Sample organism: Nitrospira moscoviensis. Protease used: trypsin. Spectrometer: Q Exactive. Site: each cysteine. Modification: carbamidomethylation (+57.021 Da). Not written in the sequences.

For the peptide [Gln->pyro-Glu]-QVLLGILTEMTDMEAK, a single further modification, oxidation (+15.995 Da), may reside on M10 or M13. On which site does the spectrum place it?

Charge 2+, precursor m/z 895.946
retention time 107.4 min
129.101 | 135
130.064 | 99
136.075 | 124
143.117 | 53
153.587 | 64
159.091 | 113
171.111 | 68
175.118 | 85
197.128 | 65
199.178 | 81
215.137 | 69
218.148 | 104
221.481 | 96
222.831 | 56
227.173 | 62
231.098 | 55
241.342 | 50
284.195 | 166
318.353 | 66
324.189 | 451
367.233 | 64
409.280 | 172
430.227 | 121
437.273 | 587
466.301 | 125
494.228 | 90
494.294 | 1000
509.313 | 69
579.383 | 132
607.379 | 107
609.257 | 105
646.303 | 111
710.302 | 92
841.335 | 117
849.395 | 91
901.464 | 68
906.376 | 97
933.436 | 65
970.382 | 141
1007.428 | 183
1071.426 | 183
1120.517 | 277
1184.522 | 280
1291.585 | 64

Checked against y4 at 494.228, y5 at 609.257 and y6 at 710.302: M13 fits, no fit for M10. Site assignment: M13 ([Gln->pyro-Glu]-QVLLGILTEMTDM[Oxidation]EAK).

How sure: 99%
Labelled peaks: 494.294 -> b5 | 437.273 -> b4 | 324.189 -> b3 | 1184.522 -> y10 | 1120.517 -> y10-CH4SO | 1071.426 -> y9 | 1007.428 -> y9-CH4SO | 409.280 -> a4 | 284.195 -> int LLG | 970.382 -> y8 | 129.101 -> y1-H2O | 579.383 -> a6 | 466.301 -> a5 | 430.227 -> y4-CH4SO | 841.335 -> y7 | 646.303 -> y6-CH4SO | 607.379 -> b6 | 609.257 -> y5 | 218.148 -> y2 | 710.302 -> y6 | 494.228 -> y4 | 199.178 -> int LL-CO | 215.137 -> int LT | 171.111 -> int LG | 197.128 -> int LT-H2O | 227.173 -> int LL | 231.098 -> int TE | 143.117 -> int LG-CO